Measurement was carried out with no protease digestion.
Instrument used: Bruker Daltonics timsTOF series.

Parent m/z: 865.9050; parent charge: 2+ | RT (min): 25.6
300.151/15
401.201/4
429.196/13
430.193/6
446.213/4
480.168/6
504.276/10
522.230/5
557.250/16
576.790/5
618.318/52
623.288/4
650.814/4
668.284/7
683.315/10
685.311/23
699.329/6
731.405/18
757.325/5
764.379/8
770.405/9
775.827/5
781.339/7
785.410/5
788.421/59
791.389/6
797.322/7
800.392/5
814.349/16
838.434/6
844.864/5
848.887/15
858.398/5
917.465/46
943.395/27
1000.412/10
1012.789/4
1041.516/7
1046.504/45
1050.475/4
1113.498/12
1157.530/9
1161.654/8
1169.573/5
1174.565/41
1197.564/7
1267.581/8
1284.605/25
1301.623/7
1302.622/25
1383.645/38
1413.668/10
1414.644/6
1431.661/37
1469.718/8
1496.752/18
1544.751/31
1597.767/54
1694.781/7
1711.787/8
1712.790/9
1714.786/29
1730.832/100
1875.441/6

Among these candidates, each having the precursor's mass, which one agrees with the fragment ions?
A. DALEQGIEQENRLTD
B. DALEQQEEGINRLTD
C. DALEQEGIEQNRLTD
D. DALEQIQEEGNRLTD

Answer: B

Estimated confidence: high
Peak identities: 300.151 b3+; 401.201 a4+; 429.196 b4+; 430.193 b4+ isotope; 504.276 y4+; 557.250 b5+; 618.318 y5+; 668.284 b6-NH3+; 683.315 b12-H2O++; 685.311 b6+; 731.405 y6+; 770.405 y7-H2O+; 788.421 y7+; 797.322 b7-NH3+; 814.349 b7+; 917.465 y8+; 943.395 b8+; 1000.412 b9+; 1046.504 y9+; 1113.498 b10+; 1157.530 y10-NH3+; 1174.565 y10+; 1284.605 y11-H2O+; 1302.622 y11+; 1383.645 b12+; 1414.644 y12-NH3+; 1431.661 y12+; 1544.751 y13+; 1597.767 b14+; 1730.832 parent+